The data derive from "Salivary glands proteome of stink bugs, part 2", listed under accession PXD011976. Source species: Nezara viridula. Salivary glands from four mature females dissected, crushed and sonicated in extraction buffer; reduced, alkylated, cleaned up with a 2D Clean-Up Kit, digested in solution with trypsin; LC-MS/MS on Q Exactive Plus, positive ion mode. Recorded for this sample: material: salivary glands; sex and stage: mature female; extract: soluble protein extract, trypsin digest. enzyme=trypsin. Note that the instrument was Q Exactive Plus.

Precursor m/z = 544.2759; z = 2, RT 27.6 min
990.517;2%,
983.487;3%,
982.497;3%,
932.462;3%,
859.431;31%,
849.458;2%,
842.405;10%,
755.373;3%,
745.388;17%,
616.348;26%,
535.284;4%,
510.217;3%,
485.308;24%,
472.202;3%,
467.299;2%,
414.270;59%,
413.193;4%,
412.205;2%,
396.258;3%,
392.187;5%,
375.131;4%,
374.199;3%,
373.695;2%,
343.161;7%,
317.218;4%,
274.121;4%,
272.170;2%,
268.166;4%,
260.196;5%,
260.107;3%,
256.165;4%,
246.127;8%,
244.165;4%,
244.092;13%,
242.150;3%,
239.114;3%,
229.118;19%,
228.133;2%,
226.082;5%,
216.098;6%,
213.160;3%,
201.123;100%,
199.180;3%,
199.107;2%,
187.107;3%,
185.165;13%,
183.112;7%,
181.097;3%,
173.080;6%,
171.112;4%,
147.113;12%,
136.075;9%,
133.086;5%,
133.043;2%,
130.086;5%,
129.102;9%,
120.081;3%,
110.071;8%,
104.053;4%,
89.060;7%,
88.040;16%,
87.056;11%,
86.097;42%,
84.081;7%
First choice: DLNEMAPGLK - almost certain, 99%
Modified residues: none
Formula: C46H78N12O16S
Cleavages seen: 8 of 9
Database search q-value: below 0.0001
Protein match: Band 7 domain-containing protein (NEZAVI_LOCUS14165, A0A9P0HR03)
Location: 155-164
Taxon: Nezara viridula
Observed mass: 1086.537 Da
Assignments: 84.081 imm K-NH3, 86.097 imm L/I, 87.056 imm N, 88.040 a1, 104.053 imm M, 129.102 y1-H2O, 130.086 y1-NH3, 147.113 y1, 171.112 internal-GL, 201.123 a2, 216.098 internal-NE-CO, 226.082 internal-NE-H2O, 228.133 internal-LN, 229.118 b2, 244.092 internal-NE, 260.196 y2, 268.166 internal-PGL, 317.218 y3, 343.161 b3, 375.131 internal-NEM, 396.258 y4-H2O, 414.270 y4, 472.202 b4, 485.308 y5, 616.348 y6, 745.388 y7, 842.405 y8-NH3, 859.431 y8